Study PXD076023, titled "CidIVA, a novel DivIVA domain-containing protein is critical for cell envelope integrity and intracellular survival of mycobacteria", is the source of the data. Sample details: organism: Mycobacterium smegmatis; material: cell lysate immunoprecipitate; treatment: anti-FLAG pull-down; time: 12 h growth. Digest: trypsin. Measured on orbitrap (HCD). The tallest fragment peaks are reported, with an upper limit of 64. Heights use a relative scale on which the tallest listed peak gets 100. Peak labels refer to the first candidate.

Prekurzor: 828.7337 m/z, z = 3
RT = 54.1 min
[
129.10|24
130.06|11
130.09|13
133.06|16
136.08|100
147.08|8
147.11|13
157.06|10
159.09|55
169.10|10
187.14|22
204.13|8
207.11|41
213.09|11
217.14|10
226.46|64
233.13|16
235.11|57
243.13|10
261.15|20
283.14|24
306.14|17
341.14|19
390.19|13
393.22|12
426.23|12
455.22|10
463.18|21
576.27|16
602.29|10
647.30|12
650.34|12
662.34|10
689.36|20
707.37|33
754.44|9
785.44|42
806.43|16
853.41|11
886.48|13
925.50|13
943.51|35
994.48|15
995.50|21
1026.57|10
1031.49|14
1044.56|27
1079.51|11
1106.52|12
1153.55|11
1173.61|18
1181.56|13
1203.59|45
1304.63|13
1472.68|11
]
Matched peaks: y1+ = 147.11; y7+ = 785.44; y7++ = 393.22; y8+ = 886.48; y9+ = 943.51; y10+ = 1044.56; y11+ = 1173.61; y12+ = 1304.63; b2+ = 235.11; b3+ = 306.14; b9+ = 994.48; y1-H2O+ = 129.10; y1-NH3+ = 130.09; y9-H2O+ = 925.50; a2+ = 207.11; internal AP = 169.10; internal PD = 213.09; internal LE = 243.13; internal PYSD = 463.18; internal PYSDL = 576.27; imm(Y) = 136.08; imm(W) = 159.09
Proposed peptide: AYAPYSDLIWMETGTPDLELAK
How sure: probable, 90%
Close rivals: none in contention
Modified residues: none; Error: -5.5 ppm; Explained intensity: 51%; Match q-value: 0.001; Order not shown by the fragments: A1-Y2, P4-I9, P16-A21